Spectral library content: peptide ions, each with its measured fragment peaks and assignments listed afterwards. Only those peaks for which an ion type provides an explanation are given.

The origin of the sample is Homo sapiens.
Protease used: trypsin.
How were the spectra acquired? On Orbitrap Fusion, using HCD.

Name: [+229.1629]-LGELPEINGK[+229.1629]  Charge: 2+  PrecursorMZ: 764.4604
230.169(100) cleaved tag;
315.257(10) a1+;
343.253(12) b1+;
376.273(21) y1+;
433.294(9) y2+;
501.326(11) a3+;
529.317(45) b3+;
547.339(10) y3+;
614.405(8) a4+;
642.400(19) b4+;
868.495(11) b6+;
886.516(34) y6+
P(correct): 0.99

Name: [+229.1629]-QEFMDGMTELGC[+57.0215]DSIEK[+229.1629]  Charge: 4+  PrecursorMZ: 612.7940
120.080(52) imm(F);
133.043(13) imm(C(cam));
173.128(9) internal SI-CO;
201.123(7) internal SI;
203.103(7) internal TE-CO;
213.087(7) internal TE-H2O;
218.059(13) internal GC[+57.0215];
230.170(52) cleaved tag;
231.098(14) internal TE;
244.158(7) y2-H2O++;
333.085(6) internal GC[+57.0215]D;
358.226(13) b1+;
376.275(69) y1+;
487.266(34) b2+;
505.318(100) y2+;
606.346(6) a3+;
618.396(19) y3+;
634.338(46) b3+;
705.434(14) y4+;
765.380(14) b4+;
820.465(8) y5+;
880.408(18) b5+;
937.425(36) b6+;
1037.510(8) y7+;
1068.470(9) b7+
P(correct): 0.99

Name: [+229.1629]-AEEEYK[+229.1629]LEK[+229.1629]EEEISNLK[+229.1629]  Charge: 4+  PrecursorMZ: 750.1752
136.075(9) imm(Y);
230.170(100) cleaved tag;
301.207(9) b1+;
376.275(47) y1+;
430.249(12) b2+;
489.361(15) y2+;
559.287(9) b3+;
603.409(11) y3+;
604.832(11) b6++;
646.370(9) b10+++;
688.331(13) b4+;
689.369(9) b11+++;
690.436(35) y4+;
725.893(11) b8++;
726.393(12) b8++ M+1;
732.393(31) b12+++;
745.672(13) precursor-H2O++++;
745.921(18) precursor-NH3++++;
746.173(16) precursor-NH3++++ M+1;
803.520(18) y5+;
837.118(12) b15+++;
895.507(9) y11++;
932.567(11) y6+;
1061.607(9) y7+
P(correct): 0.99

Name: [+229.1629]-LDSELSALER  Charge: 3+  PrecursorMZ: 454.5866
158.092(18) y1-NH3+;
175.118(89) y1+;
230.170(48) cleaved tag;
304.161(16) y2+;
343.253(25) b1+;
417.242(28) y3+;
458.278(49) b2+;
488.282(30) y4+;
517.317(11) a3+;
527.301(15) b3-H2O+;
545.311(42) b3+;
575.317(100) y5+;
646.357(43) a4+;
674.353(84) b4+;
787.436(12) b5+
P(correct): 0.99